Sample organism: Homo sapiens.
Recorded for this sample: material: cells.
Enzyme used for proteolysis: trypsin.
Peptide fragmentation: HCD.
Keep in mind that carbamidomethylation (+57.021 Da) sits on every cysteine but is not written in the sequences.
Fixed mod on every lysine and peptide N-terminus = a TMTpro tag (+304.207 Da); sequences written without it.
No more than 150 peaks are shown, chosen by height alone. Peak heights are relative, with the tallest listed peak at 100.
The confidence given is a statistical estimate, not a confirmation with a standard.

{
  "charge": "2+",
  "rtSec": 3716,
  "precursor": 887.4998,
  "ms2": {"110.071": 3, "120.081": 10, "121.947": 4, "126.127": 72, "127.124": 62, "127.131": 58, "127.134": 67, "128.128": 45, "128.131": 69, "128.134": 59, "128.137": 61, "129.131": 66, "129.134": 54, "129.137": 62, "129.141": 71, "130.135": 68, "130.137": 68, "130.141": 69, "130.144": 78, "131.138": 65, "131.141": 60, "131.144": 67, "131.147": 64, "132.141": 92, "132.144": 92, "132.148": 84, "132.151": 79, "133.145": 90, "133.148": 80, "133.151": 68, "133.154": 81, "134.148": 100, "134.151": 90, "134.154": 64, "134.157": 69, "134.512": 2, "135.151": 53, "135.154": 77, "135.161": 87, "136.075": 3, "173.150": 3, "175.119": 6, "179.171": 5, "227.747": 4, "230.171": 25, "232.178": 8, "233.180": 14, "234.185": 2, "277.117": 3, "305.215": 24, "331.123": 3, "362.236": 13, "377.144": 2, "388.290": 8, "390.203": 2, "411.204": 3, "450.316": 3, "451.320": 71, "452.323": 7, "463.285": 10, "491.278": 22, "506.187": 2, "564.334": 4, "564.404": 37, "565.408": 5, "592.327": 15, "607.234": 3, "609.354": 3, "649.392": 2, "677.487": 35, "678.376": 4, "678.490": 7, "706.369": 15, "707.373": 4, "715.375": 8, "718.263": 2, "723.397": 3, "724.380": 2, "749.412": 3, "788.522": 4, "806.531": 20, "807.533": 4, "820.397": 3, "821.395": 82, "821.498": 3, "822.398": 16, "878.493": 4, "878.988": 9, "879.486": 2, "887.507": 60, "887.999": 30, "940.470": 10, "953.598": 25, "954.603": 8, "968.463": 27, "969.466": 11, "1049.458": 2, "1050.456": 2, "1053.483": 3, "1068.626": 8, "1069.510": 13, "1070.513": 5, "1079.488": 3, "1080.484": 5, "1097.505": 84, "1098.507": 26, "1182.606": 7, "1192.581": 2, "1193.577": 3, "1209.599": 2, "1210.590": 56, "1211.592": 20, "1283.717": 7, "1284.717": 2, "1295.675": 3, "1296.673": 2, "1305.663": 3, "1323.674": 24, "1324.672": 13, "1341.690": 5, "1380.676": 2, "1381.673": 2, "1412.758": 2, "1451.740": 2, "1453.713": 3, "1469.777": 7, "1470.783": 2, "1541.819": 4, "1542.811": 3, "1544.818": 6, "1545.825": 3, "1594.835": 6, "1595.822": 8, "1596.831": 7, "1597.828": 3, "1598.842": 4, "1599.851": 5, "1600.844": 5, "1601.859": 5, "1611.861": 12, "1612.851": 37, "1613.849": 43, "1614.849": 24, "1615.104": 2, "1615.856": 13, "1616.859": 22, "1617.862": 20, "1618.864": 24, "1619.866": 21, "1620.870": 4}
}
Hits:
1. GETNDFELLK - near certain, 99%
Formula: C67[13C]14H130N14[15N]4O25
Theoretical neutral mass: 1772.9806 Da
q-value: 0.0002
Measured neutral mass: 1772.985 Da
Identified fragments:
- 120.081: immonium F
- 126.127: tag reporter
- 127.124: tag reporter
- 127.131: tag reporter
- 127.134: tag reporter
- 128.128: tag reporter
- 128.131: tag reporter
- 128.134: tag reporter
- 128.137: tag reporter
- 129.131: tag reporter
- 129.134: tag reporter
- 129.137: tag reporter
- 129.141: tag reporter
- 130.135: tag reporter
- 130.137: tag reporter
- 130.141: tag reporter
- 130.144: tag reporter
- 131.138: tag reporter
- 131.141: tag reporter
- 131.144: tag reporter
- 131.147: tag reporter
- 132.141: tag reporter
- 132.144: tag reporter
- 132.148: tag reporter
- 132.151: tag reporter
- 133.145: tag reporter
- 133.148: tag reporter
- 133.151: tag reporter
- 133.154: tag reporter
- 134.148: tag reporter
- 134.151: tag reporter
- 134.154: tag reporter
- 134.157: tag reporter
- 135.151: tag reporter
- 135.154: tag reporter
- 135.161: tag reporter
- 277.117: int FE
- 305.215: cleaved tag
- 331.123: int TND
- 362.236: b1
- 377.144: int NDF
- 390.203: int FEL
- 451.320: y1
- 452.323: y1 isotope
- 463.285: a2
- 491.278: b2
- 506.187: int NDFE
- 564.334: a3
- 564.404: y2
- 565.408: y2 isotope
- 592.327: b3
- 677.487: y3
- 678.376: a4
- 678.490: y3 isotope
- 706.369: b4
- 707.373: b4 isotope
- 788.522: y4-H2O
- 806.531: y4
- 807.533: y4 isotope
- 821.395: b5
- 822.398: b5 isotope
- 878.493: prec-H2O^2
- 878.988: prec-NH3^2
- 879.486: prec-NH3^2 isotope
- 940.470: a6
- 953.598: y5
- 954.603: y5 isotope
- 968.463: b6
- 969.466: b6 isotope
- 1068.626: y6
- 1069.510: a7
- 1070.513: a7 isotope
- 1079.488: b7-H2O
- 1080.484: b7-NH3
- 1097.505: b7
- 1098.507: b7 isotope
- 1192.581: b8-H2O
- 1193.577: b8-H2O isotope
- 1210.590: b8
- 1211.592: b8 isotope
- 1283.717: y8
- 1284.717: y8 isotope
- 1295.675: a9
- 1296.673: a9 isotope
- 1305.663: b9-H2O
- 1323.674: b9
- 1324.672: b9 isotope
- 1412.758: y9